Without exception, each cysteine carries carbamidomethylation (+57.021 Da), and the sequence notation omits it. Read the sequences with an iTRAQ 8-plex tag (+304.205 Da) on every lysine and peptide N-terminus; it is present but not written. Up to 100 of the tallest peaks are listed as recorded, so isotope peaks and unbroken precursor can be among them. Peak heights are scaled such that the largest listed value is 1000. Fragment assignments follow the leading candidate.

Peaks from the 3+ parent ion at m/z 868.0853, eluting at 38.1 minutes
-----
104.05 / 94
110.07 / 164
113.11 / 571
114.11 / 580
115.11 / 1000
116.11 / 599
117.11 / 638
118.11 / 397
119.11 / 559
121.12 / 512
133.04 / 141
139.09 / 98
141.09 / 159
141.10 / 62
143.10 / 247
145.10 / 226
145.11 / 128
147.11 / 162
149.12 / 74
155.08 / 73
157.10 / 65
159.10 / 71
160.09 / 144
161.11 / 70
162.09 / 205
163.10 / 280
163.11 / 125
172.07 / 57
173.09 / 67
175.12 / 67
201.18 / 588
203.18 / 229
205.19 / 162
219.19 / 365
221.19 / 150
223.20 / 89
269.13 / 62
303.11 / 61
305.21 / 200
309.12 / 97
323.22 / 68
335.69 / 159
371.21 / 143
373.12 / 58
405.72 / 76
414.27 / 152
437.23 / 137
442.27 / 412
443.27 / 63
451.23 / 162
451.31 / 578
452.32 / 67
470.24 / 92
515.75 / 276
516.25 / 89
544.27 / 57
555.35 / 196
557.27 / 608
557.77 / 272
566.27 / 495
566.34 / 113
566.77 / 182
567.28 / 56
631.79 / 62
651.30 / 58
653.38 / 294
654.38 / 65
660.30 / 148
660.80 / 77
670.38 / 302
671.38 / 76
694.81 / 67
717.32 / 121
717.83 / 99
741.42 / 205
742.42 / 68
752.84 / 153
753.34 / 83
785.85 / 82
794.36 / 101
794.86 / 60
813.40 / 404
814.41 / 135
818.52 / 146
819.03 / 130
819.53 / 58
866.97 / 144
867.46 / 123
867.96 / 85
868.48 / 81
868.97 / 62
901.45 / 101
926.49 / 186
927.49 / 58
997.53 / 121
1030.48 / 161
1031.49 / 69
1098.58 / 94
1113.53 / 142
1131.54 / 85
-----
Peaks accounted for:
451.31 y1 +K
566.34 y2 +D
653.38 y3 +S
813.40 y4 +C
926.49 y5 +I
997.53 y6 +A
1098.58 y7 +T
442.27 b1 +H
555.35 b2 +L
670.38 b3 +D
335.69 b3++
741.42 b4 +A
371.21 b4++
901.45 b5 +C
451.23 b5++
1030.48 b6 +E
515.75 b6++
1131.54 b7 +T
566.27 b7++
631.79 b8++ +M
660.30 b9++ +G
717.32 b10++ +N
752.84 b11++ +A
1113.53 b7-H2O
557.27 b7-H2O++
651.30 b9-H2O++
794.36 b12-H2O++
414.27 a1
155.08 internal AT-H2O
172.07 internal GN
173.09 internal AT
303.11 internal MGN
104.05 immonium M
110.07 immonium H
133.04 immonium C(cam)
305.21 whole tag
113.11 reporter
114.11 reporter
115.11 reporter
116.11 reporter
117.11 reporter
118.11 reporter
119.11 reporter
121.12 reporter
443.27 b1 isotope
452.32 y1 isotope
516.25 b6++ isotope
557.77 b7-H2O++ isotope
566.77 b7++ isotope
567.28 b7++ 2nd isotope
654.38 y3 isotope
660.80 b9++ isotope
671.38 b3 isotope
717.83 b10++ isotope
742.42 b4 isotope
753.34 b11++ isotope
794.86 b12-H2O++ isotope
814.41 y4 isotope
927.49 y5 isotope
1031.49 b6 isotope
Proposed sequence: HLDACETMGNATAICSDK
Reliability: almost certain, 99%
Modified residues: only the fixed ones
Mass error: -4.1 ppm
Bonds covered: 17 of 17
Precursor neutral mass: 2601.234 Da
Residues whose order the peaks leave open: none

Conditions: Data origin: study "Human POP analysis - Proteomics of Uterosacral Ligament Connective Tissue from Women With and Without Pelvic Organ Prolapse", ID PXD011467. Taxonomy: Homo sapiens. Sample details: material: uterosacral ligament connective tissue. Protease for the digest: trypsin. These spectra were measured on Q Exactive.